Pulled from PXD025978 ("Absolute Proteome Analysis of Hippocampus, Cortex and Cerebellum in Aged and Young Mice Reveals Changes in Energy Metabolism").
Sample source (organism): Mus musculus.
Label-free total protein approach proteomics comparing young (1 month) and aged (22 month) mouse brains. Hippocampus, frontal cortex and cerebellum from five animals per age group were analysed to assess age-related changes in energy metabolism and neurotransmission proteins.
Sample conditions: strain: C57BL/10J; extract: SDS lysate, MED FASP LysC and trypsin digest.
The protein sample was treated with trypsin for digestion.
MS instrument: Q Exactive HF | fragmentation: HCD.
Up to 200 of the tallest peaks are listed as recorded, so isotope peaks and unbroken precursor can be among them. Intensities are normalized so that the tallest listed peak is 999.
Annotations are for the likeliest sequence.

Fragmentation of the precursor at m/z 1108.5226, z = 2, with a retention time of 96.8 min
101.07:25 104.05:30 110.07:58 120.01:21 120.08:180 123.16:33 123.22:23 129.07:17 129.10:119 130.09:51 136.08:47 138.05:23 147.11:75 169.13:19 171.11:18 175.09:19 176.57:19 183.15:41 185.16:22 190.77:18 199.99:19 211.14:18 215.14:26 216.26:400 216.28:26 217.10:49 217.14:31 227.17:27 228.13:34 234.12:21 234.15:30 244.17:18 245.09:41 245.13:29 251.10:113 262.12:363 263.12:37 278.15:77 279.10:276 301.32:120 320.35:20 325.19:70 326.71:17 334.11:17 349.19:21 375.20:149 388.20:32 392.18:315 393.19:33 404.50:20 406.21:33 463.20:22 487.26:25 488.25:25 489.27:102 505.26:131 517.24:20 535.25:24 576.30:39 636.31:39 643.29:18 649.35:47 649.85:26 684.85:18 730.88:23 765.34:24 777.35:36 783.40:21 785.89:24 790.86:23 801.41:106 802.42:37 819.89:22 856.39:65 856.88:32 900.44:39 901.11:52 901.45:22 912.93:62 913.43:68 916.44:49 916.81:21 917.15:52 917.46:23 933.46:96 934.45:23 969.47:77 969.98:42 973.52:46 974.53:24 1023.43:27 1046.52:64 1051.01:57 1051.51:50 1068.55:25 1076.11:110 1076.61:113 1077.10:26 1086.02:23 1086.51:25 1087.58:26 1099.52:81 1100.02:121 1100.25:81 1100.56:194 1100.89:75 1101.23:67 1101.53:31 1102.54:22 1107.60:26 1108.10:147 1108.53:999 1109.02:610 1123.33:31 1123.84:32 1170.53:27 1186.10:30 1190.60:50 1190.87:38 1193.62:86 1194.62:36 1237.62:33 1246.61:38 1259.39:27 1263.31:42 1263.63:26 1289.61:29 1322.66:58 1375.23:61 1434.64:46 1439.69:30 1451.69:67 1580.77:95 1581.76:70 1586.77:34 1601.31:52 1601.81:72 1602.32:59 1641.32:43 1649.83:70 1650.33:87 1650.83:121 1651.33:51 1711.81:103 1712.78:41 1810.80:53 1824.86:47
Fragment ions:
* 101.07 = imm Q
* 104.05 = imm M
* 120.08 = imm F
* 129.10 = y1-H2O
* 130.09 = y1-NH3
* 136.08 = imm Y
* 147.11 = y1
* 217.14 = int(LM-CO)
* 227.17 = int(LL)
* 245.13 = int(LM)
* 251.10 = a2
* 278.15 = y2
* 279.10 = b2
* 388.20 = y3-H2O
* 392.18 = b3
* 393.19 = b3 13C
* 406.21 = y3
* 487.26 = b4-H2O
* 505.26 = b4
* 517.24 = y4-H2O
* 535.25 = y4
* 636.31 = b5
* 765.34 = b6
* 777.35 = y6
* 790.86 = y12++
* 856.39 = y13++
* 912.93 = y14++
* 913.43 = y14++ 13C
* 916.44 = y7-NH3
* 933.46 = y7
* 934.45 = y7 13C
* 969.47 = y15++
* 1023.43 = b8
* 1046.52 = y8
* 1051.01 = y16++
* 1051.51 = y16++ 13C
* 1099.52 = p-H2O++
* 1100.02 = p-NH3++
* 1108.53 = p++
* 1193.62 = y9
* 1194.62 = y9 13C
* 1322.66 = y10
* 1434.64 = y11-NH3
* 1439.69 = b11
* 1451.69 = y11
* 1580.77 = y12
* 1711.81 = y13
* 1810.80 = b14
* 1824.86 = y14
Suggested sequence: DYLLMEEEFIRNQEQMK
ID confidence: 0.99
Alternative assignments: n/a
Modified residues: none | Formula: C96H150N24O32S2 | Error: +0.8 ppm | Share of listed intensity explained: 44% | Bond coverage: 15 of 16 | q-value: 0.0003 | From protein: 26S proteasome regulatory subunit 4 (Psmc1, P62192) | Measured neutral mass: 2215.031 Da